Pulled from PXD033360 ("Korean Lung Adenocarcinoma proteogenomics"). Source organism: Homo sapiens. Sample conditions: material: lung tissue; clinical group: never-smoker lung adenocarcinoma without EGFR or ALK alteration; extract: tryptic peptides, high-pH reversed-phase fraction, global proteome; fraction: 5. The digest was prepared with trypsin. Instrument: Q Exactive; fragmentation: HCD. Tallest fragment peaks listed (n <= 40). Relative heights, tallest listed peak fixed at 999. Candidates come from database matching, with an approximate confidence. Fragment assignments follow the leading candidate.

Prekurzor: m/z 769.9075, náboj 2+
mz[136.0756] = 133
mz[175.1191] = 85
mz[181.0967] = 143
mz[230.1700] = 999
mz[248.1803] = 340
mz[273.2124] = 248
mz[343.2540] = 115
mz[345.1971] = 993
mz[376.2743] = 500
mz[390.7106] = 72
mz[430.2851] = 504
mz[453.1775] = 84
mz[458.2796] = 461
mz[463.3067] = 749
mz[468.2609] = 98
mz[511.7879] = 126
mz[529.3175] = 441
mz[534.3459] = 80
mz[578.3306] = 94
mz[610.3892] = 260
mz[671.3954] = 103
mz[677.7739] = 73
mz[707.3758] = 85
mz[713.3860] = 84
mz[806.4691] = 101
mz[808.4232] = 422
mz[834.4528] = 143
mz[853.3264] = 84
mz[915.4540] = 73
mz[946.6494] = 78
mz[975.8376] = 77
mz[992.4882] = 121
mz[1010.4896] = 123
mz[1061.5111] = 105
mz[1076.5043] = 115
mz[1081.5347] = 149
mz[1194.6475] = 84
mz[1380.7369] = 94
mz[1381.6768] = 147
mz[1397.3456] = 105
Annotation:
230.1700	cleaved tag
345.1971	b1
376.2743	y1
430.2851	a2
458.2796	b2
463.3067	y2
529.3175	b3
578.3306	y3
707.3758	y4
713.3860	b4-H2O
808.4232	y5
992.4882	y6-H2O
1010.4896	y6
1076.5043	b7
1081.5347	y7
Candidate peptides:
  [TMT6plex]-DIAW[Oxidation]TEDSK[TMT6plex], 0.90
Formula: C62[13C]8H109N13[15N]2O23 | Calculated monoisotopic mass: 1537.8030 Da | Intensity explained: 66% | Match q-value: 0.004 | Protein: WD repeat-containing protein 1 (WDR1, O75083) | Protein positions: 107-115 | Species: Homo sapiens | Order not fixed by the main ion series: none